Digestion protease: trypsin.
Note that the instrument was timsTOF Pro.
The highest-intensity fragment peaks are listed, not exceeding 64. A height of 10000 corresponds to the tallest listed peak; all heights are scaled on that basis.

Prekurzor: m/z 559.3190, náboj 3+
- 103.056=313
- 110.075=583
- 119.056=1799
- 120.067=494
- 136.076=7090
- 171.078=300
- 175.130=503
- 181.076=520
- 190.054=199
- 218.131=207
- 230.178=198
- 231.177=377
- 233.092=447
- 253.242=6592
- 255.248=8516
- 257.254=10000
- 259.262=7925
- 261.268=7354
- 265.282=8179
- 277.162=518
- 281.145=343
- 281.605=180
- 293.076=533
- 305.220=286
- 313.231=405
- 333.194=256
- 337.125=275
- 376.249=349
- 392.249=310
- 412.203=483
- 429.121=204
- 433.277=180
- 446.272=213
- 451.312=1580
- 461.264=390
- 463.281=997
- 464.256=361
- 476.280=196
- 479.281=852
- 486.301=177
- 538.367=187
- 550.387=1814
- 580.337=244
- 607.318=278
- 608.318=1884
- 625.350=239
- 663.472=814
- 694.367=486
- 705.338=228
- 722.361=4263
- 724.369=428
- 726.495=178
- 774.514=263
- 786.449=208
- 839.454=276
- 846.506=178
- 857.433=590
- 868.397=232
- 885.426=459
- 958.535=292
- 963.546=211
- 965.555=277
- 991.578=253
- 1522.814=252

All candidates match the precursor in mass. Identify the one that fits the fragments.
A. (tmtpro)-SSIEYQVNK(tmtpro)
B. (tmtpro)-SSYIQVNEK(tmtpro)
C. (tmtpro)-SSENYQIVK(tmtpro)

It is C, (tmtpro)-SSENYQIVK(tmtpro). Count of matched b and y ions: 3 for A, 4 for B and 8 for C.

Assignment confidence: confident, 99%
Annotation: 136.076 Y immonium | 392.249 b1+ | 451.312 y1+ | 461.264 b2-H2O+ | 479.281 b2+ | 550.387 y2+ | 608.318 b3+ | 663.472 y3+ | 694.367 a4+ | 705.338 b4-NH3+ | 722.361 b4+ | 774.514 y4-NH3+ | 857.433 a5+ | 868.397 b5-NH3+ | 885.426 b5+